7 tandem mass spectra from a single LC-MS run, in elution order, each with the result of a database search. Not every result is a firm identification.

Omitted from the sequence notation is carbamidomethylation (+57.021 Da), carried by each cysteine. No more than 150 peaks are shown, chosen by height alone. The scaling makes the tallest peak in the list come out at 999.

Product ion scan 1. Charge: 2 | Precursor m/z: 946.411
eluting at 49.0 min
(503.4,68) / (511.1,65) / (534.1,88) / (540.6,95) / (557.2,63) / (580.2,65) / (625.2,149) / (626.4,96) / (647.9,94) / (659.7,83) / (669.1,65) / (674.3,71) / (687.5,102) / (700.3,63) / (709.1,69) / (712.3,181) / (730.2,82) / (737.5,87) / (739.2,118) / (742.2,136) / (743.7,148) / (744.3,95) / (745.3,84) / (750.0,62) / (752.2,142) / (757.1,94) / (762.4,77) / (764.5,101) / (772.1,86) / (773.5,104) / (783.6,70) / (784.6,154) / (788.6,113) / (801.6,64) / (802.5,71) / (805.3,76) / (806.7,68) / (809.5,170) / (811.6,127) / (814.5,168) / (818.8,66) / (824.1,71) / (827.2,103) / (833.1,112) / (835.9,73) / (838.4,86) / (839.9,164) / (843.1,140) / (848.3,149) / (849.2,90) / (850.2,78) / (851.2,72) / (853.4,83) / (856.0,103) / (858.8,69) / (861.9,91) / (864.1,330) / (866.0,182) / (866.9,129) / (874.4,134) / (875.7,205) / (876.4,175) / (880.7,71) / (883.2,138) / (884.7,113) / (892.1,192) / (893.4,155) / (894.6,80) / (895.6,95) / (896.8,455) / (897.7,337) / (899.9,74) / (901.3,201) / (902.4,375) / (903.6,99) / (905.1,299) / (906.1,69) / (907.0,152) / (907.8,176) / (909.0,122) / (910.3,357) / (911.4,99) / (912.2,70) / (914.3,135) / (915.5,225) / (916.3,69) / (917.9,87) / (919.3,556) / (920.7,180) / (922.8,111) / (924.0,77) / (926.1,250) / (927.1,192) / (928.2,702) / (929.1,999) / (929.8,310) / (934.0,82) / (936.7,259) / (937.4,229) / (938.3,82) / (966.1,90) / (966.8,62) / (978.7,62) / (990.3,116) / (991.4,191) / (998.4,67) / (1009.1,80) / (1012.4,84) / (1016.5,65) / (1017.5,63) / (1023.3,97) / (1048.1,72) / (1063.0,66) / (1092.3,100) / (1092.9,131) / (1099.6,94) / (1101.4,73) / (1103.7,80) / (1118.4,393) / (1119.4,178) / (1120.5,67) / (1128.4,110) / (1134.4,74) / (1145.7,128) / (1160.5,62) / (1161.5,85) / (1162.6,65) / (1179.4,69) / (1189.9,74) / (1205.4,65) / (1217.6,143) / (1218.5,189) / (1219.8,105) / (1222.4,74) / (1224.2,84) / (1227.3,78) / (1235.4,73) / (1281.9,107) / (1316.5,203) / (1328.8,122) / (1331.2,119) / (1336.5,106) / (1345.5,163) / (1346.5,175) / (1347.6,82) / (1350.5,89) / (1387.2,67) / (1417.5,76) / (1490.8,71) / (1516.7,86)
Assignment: CSQGLQVQDYSGNFCK isolated at M+1, probability 90%
Interpreted peaks: 625.2 = y5, 712.3 = y6, 990.3 = y8, 1118.4 = y9, 1217.6 = y10, 1345.5 = y11, 674.3 = b6, 773.5 = b7, 901.3 = b8, 1016.5 = b9, 1179.4 = b10, 1101.4 = y9-NH3, 998.4 = b9-H2O, 1161.5 = b10-H2O, 1119.4 = y9 iso1

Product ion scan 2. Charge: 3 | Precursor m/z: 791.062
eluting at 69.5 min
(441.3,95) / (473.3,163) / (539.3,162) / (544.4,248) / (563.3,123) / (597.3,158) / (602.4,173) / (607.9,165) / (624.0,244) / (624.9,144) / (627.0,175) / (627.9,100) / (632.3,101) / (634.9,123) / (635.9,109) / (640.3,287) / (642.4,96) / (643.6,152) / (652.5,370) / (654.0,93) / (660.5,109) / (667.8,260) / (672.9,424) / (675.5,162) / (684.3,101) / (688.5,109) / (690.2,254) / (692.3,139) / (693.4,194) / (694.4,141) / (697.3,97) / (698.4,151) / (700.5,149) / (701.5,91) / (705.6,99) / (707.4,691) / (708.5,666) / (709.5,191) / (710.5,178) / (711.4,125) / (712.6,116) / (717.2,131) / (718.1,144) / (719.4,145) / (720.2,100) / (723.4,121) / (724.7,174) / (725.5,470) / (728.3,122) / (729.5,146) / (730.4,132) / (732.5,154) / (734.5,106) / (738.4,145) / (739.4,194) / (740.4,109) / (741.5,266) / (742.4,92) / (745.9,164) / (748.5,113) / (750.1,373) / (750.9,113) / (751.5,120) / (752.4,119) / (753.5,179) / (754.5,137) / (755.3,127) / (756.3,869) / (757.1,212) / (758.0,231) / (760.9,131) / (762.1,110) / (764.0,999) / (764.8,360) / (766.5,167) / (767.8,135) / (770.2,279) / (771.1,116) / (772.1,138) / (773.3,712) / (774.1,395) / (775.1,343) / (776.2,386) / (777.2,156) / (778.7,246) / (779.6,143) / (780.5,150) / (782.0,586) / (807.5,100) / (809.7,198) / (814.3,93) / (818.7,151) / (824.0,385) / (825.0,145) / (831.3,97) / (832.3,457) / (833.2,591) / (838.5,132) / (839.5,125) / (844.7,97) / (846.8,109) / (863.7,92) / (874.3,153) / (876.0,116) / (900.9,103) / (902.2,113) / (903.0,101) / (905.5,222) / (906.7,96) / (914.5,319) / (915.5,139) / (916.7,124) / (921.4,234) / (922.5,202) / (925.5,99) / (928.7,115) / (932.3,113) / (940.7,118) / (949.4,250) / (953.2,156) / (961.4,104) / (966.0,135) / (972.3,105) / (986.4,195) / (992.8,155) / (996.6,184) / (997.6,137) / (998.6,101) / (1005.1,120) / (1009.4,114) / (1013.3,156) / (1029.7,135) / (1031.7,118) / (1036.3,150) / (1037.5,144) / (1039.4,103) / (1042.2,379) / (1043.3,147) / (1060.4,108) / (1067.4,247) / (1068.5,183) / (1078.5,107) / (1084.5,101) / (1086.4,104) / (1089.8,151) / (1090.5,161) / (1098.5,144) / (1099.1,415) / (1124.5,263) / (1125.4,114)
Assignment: YRVENLYEGPLDDVYANAIR isolated at M+1, probability 99%
Interpreted peaks: 473.3 = y4, 544.4 = y5, 707.4 = y6, 921.4 = y8, 1036.3 = y9, 624.0 = y11 2+, 652.5 = y12 2+, 1067.4 = b8, 1124.5 = b9, 725.5 = b12 2+, 832.3 = b14 2+, 1042.2 = b18 2+, 1068.5 = b8 iso1, 1125.4 = b9 iso1

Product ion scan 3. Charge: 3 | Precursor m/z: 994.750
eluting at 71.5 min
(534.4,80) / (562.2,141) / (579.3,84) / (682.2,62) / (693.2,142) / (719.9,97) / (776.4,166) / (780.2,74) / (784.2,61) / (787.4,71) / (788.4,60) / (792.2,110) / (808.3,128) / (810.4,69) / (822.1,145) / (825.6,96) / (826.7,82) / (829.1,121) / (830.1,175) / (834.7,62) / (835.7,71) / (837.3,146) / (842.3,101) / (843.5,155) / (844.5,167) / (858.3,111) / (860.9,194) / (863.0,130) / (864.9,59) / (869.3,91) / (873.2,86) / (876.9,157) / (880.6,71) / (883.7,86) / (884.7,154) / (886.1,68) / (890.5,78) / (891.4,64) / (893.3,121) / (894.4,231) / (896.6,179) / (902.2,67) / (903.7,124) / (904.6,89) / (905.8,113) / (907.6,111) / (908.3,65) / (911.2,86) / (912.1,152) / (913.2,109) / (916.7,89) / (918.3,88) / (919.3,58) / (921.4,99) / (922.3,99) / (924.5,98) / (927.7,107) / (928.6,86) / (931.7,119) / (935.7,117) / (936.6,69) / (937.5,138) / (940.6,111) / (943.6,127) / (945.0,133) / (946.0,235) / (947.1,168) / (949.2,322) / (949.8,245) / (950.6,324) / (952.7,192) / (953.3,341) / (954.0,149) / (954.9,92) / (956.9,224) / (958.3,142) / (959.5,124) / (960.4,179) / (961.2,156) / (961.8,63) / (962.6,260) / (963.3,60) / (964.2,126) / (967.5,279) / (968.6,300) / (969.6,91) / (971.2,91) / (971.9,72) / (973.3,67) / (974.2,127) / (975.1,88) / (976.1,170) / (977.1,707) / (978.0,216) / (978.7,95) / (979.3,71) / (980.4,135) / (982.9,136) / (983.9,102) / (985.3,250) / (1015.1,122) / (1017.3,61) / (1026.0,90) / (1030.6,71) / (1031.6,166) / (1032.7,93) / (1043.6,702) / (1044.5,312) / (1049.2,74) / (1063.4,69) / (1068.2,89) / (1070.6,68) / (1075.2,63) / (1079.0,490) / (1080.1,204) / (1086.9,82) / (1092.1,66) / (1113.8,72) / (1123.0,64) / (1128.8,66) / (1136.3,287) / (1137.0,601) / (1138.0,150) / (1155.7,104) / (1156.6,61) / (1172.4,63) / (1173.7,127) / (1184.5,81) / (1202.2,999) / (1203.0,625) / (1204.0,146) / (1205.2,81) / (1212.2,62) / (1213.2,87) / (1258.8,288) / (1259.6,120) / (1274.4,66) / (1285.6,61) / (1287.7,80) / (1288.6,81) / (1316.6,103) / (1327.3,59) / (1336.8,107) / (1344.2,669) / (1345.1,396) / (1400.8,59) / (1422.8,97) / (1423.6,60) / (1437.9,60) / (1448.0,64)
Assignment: FFGNLMDAGMCSVCGEESFGTGSDHIR isolated at M+1, probability 90%
Interpreted peaks: 842.3 = y8, 776.4 = y14 2+, 949.2 = y17 2+, 1015.1 = y18 2+, 1043.6 = y19 2+, 1079.0 = y20 2+, 1202.2 = y22 2+, 1258.8 = y23 2+, 1344.2 = y25 2+, 579.3 = b5, 953.3 = b17 2+ or b9

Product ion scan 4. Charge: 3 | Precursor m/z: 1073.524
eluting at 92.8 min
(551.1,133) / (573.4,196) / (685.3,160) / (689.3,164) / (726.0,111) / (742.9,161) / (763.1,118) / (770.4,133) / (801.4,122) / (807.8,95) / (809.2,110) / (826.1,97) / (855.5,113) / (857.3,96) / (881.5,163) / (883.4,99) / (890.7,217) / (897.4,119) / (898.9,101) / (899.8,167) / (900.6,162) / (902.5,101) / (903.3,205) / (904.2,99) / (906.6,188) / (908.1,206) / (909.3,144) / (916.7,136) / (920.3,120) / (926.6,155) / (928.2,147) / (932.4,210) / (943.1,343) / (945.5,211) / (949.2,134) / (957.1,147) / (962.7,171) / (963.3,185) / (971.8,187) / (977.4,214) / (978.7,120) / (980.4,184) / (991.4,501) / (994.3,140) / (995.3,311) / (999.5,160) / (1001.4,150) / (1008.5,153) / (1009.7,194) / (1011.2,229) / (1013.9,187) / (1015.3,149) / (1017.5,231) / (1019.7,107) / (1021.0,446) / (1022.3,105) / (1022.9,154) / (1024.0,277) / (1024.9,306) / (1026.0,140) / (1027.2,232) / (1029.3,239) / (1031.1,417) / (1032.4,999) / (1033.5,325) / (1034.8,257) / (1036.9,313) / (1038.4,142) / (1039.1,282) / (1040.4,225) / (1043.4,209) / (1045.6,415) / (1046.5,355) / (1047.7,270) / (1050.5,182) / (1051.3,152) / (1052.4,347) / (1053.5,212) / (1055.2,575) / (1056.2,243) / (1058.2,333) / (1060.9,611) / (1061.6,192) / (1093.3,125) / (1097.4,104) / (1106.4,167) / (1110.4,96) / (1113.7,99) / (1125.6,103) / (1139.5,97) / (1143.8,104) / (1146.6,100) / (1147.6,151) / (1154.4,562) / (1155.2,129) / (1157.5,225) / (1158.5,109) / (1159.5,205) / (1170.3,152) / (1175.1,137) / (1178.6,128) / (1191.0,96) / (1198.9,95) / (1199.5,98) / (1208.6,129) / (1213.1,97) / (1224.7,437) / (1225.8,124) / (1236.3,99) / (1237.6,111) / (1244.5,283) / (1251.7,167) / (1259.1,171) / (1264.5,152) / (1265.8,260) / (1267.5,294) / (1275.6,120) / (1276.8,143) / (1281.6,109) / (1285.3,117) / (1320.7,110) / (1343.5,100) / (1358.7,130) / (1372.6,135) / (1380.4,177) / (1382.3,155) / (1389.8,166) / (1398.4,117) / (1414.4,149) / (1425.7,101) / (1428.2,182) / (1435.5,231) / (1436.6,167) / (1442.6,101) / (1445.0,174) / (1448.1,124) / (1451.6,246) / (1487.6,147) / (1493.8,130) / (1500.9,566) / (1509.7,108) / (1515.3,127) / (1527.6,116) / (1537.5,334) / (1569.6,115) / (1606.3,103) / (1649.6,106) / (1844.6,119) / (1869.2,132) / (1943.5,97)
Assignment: MLQSPDGDVTITNDGATILELMDVDN(deam)QIAK, probability 50% or MLQSPDGDVTITNDGATILELMDVDNQIAK isolated at M+1, probability 10% or MLQSPDGDVTITNDGATILELMDVDNQ(deam)IAK, probability 10%
Interpreted peaks (top candidate): 689.3 = y6, 903.3 = y8, 1147.6 = y10, 1389.8 = y12, 1157.5 = b11, 1036.9 = b20 2+, 1093.3 = b21 2+, 1500.9 = b28 2+, 1139.5 = b11-H2O, 1487.6 = b14 or y28 2+, 904.2 = y8 iso1, 1158.5 = b11 iso1

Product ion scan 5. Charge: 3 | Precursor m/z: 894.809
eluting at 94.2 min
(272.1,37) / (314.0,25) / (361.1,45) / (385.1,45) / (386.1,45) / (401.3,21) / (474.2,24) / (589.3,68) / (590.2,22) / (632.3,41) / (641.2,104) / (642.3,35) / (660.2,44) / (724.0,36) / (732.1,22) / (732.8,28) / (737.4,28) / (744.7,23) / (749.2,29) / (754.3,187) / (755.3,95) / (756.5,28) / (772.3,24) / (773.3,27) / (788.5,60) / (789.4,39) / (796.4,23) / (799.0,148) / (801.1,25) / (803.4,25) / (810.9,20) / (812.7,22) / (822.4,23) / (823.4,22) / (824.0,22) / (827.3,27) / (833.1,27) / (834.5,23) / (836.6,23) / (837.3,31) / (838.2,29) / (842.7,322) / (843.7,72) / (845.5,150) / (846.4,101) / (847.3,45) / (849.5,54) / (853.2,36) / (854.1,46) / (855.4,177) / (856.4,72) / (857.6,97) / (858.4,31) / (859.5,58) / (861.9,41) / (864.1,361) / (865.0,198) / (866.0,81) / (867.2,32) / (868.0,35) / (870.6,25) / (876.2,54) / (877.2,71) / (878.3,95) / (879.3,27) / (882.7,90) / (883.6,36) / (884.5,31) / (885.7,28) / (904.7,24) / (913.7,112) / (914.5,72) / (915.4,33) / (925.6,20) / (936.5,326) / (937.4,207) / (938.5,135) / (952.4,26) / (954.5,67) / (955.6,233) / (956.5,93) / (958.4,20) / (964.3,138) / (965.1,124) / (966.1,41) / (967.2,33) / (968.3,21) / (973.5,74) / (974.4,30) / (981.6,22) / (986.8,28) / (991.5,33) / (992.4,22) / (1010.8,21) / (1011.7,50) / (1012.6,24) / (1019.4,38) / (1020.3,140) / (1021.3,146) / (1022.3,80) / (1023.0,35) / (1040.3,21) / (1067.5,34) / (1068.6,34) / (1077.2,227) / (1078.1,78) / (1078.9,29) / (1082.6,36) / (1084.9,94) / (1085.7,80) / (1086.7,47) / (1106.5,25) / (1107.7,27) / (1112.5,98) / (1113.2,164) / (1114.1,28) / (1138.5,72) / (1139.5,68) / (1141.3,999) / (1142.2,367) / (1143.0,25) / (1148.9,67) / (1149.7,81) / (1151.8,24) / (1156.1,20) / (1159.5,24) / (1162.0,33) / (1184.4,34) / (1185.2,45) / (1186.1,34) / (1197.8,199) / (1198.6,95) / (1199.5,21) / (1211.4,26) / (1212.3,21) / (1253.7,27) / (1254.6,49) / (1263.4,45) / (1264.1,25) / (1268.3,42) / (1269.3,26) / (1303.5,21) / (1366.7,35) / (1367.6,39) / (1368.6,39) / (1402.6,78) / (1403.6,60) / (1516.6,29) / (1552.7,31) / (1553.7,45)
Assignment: GVMLGADQPVILHMLDIEFAAEALK isolated at M+1, probability 99%
Interpreted peaks: 878.3 = y8, 991.5 = y9, 1106.5 = y10, 857.6 = y15 2+, 955.6 = y17 2+, 1077.2 = y19 2+, 1112.5 = y20 2+, 1141.3 = y21 2+, 1197.8 = y22 2+, 799.0 = y22 3+, 842.7 = y23 3+, 401.3 = b4, 772.3 = b8, 754.3 = b8-H2O, 755.3 = b8-H2O iso1, 879.3 = y8 iso1, 992.4 = y9 iso1

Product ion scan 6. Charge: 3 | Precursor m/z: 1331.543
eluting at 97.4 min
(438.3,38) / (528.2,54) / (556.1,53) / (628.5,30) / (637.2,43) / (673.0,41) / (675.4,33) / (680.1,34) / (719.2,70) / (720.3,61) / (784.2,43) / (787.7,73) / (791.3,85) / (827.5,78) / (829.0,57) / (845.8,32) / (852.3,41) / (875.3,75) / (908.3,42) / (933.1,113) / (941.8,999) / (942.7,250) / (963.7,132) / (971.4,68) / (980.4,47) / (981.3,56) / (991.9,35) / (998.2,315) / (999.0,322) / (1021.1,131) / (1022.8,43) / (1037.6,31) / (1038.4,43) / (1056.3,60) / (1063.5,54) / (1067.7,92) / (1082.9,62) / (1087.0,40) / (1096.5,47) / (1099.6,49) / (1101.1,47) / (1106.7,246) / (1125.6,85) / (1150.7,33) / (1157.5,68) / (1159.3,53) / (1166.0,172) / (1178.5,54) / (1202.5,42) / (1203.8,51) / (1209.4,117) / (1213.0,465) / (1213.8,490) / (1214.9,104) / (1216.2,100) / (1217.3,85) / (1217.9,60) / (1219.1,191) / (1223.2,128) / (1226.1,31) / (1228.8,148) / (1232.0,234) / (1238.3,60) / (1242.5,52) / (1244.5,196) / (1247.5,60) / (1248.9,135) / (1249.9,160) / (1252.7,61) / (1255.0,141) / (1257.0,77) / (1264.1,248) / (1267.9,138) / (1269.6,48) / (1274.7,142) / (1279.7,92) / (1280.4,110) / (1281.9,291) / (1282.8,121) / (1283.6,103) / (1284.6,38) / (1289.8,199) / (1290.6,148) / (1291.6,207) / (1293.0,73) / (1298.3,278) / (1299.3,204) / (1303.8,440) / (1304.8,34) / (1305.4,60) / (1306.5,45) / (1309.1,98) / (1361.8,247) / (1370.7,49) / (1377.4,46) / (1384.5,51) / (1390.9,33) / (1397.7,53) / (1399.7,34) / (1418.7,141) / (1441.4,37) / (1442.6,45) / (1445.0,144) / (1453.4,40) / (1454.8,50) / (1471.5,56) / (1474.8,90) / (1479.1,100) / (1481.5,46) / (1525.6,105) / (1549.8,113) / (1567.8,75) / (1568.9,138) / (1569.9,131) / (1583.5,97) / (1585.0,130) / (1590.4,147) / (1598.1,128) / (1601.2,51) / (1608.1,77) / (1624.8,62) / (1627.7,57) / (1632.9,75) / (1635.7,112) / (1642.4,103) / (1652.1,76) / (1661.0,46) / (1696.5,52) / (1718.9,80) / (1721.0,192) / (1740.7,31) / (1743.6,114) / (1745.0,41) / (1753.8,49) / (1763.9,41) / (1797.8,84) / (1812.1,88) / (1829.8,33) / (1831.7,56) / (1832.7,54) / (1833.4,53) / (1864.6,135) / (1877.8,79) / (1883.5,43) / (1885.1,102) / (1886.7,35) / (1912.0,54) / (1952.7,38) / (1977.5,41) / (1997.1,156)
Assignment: LAELGEDVDTLLQGIGDDAALPDDDDDDDDEDDDDEK isolated at M+1, probability 50% or LAELGEDVDTLLQGIGDDAALPDDDDDDDDDEDDDEK isolated at M+1, probability 40%
The fragments do not clearly separate these candidates.
Interpreted peaks (top candidate): 980.4 = y8, 941.8 = y16 2+, 1213.0 = y22 2+, 1298.3 = y24 2+, 1418.7 = y26 2+, 1525.6 = y28 2+, 1583.5 = y29 2+, 827.5 = b8, 1397.7 = b13, 1454.8 = b14, 1567.8 = b15, 1624.8 = b16, 963.7 = b19 2+, 1997.1 = b20, 999.0 = b20 2+, 1219.1 = b24 2+, 1743.6 = b33 2+, 1864.6 = y16-H2O, 1549.8 = b15-H2O

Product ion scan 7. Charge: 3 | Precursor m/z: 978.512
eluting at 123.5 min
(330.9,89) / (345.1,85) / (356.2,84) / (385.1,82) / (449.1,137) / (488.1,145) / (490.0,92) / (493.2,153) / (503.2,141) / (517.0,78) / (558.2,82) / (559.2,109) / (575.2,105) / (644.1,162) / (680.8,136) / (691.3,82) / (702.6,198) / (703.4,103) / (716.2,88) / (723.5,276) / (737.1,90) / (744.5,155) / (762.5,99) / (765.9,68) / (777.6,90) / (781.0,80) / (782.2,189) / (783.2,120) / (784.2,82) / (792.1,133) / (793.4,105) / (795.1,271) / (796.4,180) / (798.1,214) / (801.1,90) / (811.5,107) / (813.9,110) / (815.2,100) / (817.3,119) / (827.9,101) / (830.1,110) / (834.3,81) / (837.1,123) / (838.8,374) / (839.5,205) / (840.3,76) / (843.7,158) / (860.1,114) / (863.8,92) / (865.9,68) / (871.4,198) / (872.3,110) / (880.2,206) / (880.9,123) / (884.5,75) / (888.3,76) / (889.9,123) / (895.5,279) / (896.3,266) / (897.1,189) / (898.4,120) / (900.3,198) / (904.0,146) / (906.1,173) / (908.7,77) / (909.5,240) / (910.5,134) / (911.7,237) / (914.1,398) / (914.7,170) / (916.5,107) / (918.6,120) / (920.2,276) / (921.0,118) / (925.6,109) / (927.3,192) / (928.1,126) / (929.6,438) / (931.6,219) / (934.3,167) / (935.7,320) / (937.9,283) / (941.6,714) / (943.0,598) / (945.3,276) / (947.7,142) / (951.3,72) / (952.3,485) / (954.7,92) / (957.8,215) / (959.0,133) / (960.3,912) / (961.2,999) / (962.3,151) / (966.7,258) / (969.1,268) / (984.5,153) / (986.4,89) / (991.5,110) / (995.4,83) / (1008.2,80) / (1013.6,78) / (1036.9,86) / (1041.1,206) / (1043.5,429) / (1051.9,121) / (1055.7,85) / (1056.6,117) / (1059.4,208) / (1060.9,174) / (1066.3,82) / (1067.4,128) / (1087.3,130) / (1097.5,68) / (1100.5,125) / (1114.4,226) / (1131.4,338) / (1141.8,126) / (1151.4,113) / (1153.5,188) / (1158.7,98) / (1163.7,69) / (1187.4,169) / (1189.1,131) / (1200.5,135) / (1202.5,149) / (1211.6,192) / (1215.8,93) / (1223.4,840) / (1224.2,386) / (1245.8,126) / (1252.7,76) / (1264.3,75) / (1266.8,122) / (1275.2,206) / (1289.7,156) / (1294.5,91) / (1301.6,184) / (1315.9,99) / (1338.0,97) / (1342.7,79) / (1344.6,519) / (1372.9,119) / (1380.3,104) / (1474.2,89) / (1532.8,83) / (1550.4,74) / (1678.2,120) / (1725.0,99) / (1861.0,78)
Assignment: VGAGAPVYLCAVLEYLAAEALELAGNAAR isolated at M+1, probability 45%
Interpreted peaks: 488.1 = y5, 559.2 = y6, 1114.4 = y11, 1532.8 = y15, 888.3 = y17 2+, 356.2 = b5, 1158.7 = b12, 838.8 = b16 2+, 1131.4 = b22 2+, 1223.4 = b24 2+, 1344.6 = b27 2+, 1097.5 = y11-NH3

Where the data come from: Cleavage enzyme: trypsin. Fragmentation method: CID. The fragment scans are low resolution (about ±0.5 m/z).